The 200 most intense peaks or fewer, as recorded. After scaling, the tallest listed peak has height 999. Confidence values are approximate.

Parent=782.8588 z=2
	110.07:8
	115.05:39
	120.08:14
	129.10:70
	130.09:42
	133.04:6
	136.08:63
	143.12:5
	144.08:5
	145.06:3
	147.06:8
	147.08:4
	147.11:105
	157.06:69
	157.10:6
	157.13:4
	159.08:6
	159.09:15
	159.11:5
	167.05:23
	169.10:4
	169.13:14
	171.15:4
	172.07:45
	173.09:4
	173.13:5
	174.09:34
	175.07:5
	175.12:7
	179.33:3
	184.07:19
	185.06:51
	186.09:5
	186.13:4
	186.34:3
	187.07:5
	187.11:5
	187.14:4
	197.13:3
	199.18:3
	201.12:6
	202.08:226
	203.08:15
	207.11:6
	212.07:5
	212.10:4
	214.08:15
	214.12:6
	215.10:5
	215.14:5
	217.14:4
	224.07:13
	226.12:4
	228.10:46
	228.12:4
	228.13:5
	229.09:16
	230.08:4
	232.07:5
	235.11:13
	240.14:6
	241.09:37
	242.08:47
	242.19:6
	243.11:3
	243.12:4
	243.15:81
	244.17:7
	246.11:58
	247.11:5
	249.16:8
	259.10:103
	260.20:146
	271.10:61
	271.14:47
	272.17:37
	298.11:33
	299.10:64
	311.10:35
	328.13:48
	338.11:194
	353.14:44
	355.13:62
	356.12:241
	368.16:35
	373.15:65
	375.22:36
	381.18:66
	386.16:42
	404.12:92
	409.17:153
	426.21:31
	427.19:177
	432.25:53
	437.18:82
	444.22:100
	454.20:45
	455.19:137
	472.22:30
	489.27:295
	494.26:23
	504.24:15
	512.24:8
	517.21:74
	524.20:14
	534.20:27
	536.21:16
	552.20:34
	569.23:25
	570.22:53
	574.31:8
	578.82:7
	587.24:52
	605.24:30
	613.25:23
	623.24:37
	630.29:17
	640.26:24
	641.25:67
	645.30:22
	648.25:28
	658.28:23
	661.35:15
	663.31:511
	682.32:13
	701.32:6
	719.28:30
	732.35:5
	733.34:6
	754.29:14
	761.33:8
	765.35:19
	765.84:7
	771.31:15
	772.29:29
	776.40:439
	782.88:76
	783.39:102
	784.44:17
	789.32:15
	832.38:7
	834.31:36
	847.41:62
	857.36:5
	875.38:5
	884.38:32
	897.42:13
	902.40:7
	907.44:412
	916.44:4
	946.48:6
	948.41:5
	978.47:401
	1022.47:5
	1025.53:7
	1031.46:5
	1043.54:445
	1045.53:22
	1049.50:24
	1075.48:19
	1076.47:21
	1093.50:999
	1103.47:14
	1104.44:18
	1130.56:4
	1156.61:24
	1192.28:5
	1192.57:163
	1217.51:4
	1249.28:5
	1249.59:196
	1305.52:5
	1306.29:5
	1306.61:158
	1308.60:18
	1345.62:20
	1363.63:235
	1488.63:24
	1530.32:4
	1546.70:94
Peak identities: 147.11 (y1 +K); 260.20 (y2 +I); 375.22 (y3 +D); 432.25 (y4 +G); 489.27 (y5 +G); 663.31 (y6 +C[Propionamide]); 776.40 (y7 +L); 907.44 (y8 +M); 978.47 (y9 +A); 1093.50 (y10 +D); 1192.57 (y11 +V); 1249.59 (y12 +G); 1306.61 (y13 +G); 1363.63 (y14 +G); 682.32 (y14^2); 202.08 (b2 +SN); 259.10 (b3 +G); 373.15 (b5 +GG); 472.22 (b6 +V); 587.24 (b7 +D); 658.28 (b8 +A); 789.32 (b9 +M); 902.40 (b10 +L); 1305.52 (b14); 129.10 (y1-H2O); 130.09 (y1-NH3); 242.19 (y2-H2O); 645.30 (y6-H2O); 1075.48 (y10-H2O); 1076.47 (y10-NH3); 1345.62 (y14-H2O); 184.07 (b2-H2O); 185.06 (b2-NH3); 241.09 (b3-H2O); 242.08 (b3-NH3); 298.11 (b4-H2O); 299.10 (b4-NH3); 355.13 (b5-H2O); 356.12 (b5-NH3); 454.20 (b6-H2O); 455.19 (b6-NH3); 569.23 (b7-H2O); 570.22 (b7-NH3); 641.25 (b8-NH3); 771.31 (b9-H2O); 772.29 (b9-NH3); 174.09 (a2); 444.22 (a6); 630.29 (a8); 115.05 (int. GG); 144.08 (int. NG-CO); 157.10 (int. GV); 159.08 (int. DA-CO); 172.07 (int. NG); 187.07 (int. DA); 187.11 (int. VD-CO); 203.08 (int. AM); 214.12 (int. GGV); 215.10 (int. VD); 229.09 (int. NGG); 230.08 (int. GGD); 232.07 (int. C[Propionamide]G); 271.14 (int. GGGV); 404.12 (int. C[Propionamide]GGD)
Proposed peptides: {"SNGGGVDAMLC[Propionamide]GGDIK": "90%"}
Modifications: propionamide on C11
Monoisotopic mass: 1563.7021 Da
Error: +0.6 ppm
Bond coverage: 14 of 15
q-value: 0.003
Observed mass: 1563.703 Da
Order not fixed by the main ion series: S1-N2

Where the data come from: Sample species: Arabidopsis thaliana. Sample conditions: strain: Col-0; material: root; treatment: biotin 150 µM, 1 h; extract: streptavidin pull-down of biotinylated proteins. Digestion: trypsin. Run on Q Exactive HF. Where isotope peaks gave a fragment's charge, it was converted to its singly charged m/z.